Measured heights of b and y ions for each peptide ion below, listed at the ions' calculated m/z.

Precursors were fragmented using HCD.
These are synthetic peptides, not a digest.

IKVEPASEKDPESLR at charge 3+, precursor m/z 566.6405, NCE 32
175.119	5	y1
242.186	15	b2
301.169	11	y5 2+
341.255	6	b3
358.682	1	y6 2+
375.235	7	y3
422.730	4	y7 2+
470.297	3	b4
504.278	3	y4
530.767	7	y9 2+
549.295	5	b10 2+
566.286	7	y10 2+
601.330	73	y5
614.812	100	y11 2+
679.333	15	y12 2+
716.357	18	y6
728.868	48	y13 2+
792.915	14	y14 2+
844.452	9	y7
854.462	2	b8
973.495	3	y8
1060.527	6	y9
1097.584	1	b10
1131.564	2	y10
1228.617	9	y11

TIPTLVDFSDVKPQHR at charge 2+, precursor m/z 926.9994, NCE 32
175.119	19	y1
215.139	15	b2
312.192	20	b3
537.289	52	y4
614.807	6	y10 2+
664.341	7	y11 2+
665.384	19	y5
720.883	12	y12 2+
764.453	20	y6
819.934	100	y14 2+
879.480	15	y7
966.512	25	y8
1113.580	20	y9
1228.607	45	y10
1327.675	23	y11
1440.759	9	y12
1541.821	7	b14
1638.860	14	y14

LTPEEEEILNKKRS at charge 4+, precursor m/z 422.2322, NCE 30
215.139	31	b2
259.674	3	y4 2+
262.151	7	y2
286.855	2	y7 3+
316.696	16	y5 2+
373.238	52	y6 2+
390.246	16	y3
429.780	48	y7 2+
441.234	6	b4
491.263	100	y12 3+
494.301	41	y8 2+
518.341	15	y4
524.946	5	y13 3+
558.822	21	y9 2+
570.277	4	b5
623.344	25	y10 2+
632.384	31	y5
687.865	24	y11 2+
699.320	2	b6
736.391	2	y12 2+
745.468	17	y6
858.552	3	y7
987.595	1	y8

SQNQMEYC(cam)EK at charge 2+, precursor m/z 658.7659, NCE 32
147.113	14	y1
216.098	100	b2
276.155	17	y2
330.141	15	b3
436.186	51	y3
458.199	12	b4
599.249	67	y4
728.292	67	y5
859.332	87	y6
987.391	23	y7
1101.434	89	y8

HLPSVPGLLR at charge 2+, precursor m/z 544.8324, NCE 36
175.119	6	y1
251.150	56	b2
419.761	1	y8 2+
555.361	10	y5
654.430	1	y6
741.462	3	y7
838.515	100	y8
951.599	4	y9

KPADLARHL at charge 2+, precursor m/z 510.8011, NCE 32
132.102	3	y1
226.155	8	b2
269.161	8	y2
297.192	2	b3
376.724	3	b7 2+
398.227	3	y7 2+
412.219	2	b4
445.254	5	b8 2+
446.754	46	y8 2+
496.299	10	y4
609.383	20	y5
724.410	20	y6
752.441	3	b7
795.447	42	y7
892.500	100	y8

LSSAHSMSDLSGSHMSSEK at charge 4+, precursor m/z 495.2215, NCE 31
147.113	69	y1
201.123	58	b2
359.663	36	y6 2+
403.179	11	y7 2+
431.690	19	y8 2+
450.219	34	y4
475.206	43	y9 2+
531.748	37	y10 2+
540.564	56	y15 3+
581.260	45	y5
589.261	8	y11 2+
593.254	32	y17 3+
622.265	100	y18 3+
632.777	22	y12 2+
718.319	31	y6
741.814	28	y14 2+
801.356	8	b8
805.351	10	y7
810.343	20	y15 2+
862.372	55	y8
916.383	21	b9
949.404	72	y9
1264.547	8	y12